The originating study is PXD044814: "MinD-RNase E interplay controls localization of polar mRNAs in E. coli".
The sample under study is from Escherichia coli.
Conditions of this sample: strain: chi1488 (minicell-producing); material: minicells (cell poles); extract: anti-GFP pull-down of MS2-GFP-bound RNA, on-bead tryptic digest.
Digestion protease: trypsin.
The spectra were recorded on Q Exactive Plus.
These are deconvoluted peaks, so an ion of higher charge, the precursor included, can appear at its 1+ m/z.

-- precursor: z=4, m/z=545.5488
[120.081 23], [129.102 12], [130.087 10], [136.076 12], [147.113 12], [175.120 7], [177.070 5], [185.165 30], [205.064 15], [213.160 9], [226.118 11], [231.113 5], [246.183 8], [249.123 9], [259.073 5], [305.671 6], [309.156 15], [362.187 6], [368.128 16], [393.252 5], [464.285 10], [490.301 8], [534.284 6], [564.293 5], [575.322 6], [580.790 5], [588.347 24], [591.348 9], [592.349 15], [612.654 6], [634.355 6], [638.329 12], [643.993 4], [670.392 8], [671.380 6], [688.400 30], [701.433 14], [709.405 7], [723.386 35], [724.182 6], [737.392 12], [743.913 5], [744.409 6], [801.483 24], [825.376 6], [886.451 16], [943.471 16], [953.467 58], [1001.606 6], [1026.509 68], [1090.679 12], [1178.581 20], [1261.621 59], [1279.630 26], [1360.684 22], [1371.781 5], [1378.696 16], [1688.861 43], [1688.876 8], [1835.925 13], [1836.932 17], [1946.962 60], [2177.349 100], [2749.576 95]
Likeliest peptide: KHESGVVTDPQTVLPTTTLR [near certain]
Chemical formula: C94H159N27O32
Monoisotopic mass: 2178.1644 Da
Mass error: +0.8 ppm
Matched intensity: 29%
Backbone bonds with an ion: 11 of 19
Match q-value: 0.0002
Protein: Inosine-5'-monophosphate dehydrogenase (guaB, P0ADG8)
Organism: Escherichia coli
Interpreted peaks:
- 175.120: y1
- 490.301: y4
- 580.790: b11-H2O 2+
- 591.348: y5
- 638.329: b6
- 670.392: y6-H2O
- 671.380: y12 2+
- 688.400: y6
- 709.405: a7
- 737.392: b7
- 801.483: y7
- 953.467: b9
- 1001.606: y9
- 1178.581: b11
- 1261.621: b12-H2O
- 1279.630: b12
- 1360.684: b13-H2O
- 1378.696: b13